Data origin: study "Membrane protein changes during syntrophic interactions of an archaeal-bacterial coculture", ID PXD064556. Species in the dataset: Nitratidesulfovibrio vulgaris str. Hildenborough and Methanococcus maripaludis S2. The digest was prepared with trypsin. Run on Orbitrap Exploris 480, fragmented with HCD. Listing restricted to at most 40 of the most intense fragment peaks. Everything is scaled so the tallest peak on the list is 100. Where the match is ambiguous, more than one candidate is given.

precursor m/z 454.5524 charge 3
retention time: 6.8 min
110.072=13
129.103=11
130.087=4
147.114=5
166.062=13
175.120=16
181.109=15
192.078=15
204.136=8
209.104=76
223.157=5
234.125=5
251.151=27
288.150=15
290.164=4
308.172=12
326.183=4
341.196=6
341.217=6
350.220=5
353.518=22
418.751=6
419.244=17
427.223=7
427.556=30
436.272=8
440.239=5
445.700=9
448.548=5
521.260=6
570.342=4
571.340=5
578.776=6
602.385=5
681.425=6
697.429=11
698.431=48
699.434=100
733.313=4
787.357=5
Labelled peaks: 175.120 (y1+ +R) | 288.150 (y4++ +ERD) | 353.518 (y8+++) | 787.357 (b7+) | 521.260 (y8-NH3++) | 578.776 (y9-NH3++) | 448.548 (precursor-H2O+++)
Best candidate: STDTRPEERDR (0.60); else other (0.40)
Neutral mass: 1360.635 Da